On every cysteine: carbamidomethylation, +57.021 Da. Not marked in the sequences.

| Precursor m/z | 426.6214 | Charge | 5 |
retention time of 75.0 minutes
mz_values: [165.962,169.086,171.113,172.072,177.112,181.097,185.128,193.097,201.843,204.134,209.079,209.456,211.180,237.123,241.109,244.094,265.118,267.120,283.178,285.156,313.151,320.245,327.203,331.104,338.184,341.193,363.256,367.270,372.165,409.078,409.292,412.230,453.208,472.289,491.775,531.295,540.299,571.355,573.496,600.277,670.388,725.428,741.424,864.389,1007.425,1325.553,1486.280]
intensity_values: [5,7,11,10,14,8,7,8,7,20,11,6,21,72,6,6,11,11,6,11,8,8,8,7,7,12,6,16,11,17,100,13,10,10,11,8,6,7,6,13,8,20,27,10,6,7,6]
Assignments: 204.134 (y2 +GK), 341.193 (y3 +H), 412.230 (y4 +A), 491.775 (y10^2+), 540.299 (y11^2+ +P), 265.118 (b2 +TY), 864.389 (b7), 531.295 (y11-18^2+), 237.123 (a2), 313.151 (internal-PGSA), 338.184 (internal-SHI), 372.165 (internal-FSH), 453.208 (internal-SHID)
Candidate: TYFSHIDVSPGSAQVKAHGK [strong, 90%]
PTMs: none
Explained intensity: 32%
Backbone bonds with an ion: 7 of 19
Measured neutral mass: 2128.071 Da
Order not fixed by the main ion series: T1-Y2, F3-D7, V8-S9, G11-K16, G19-K20

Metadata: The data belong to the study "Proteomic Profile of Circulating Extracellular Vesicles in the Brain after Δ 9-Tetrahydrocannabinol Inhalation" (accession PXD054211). Biological source: Rattus norvegicus. The peptides come from proteins digested with trypsin. Run on Q Exactive HF-X.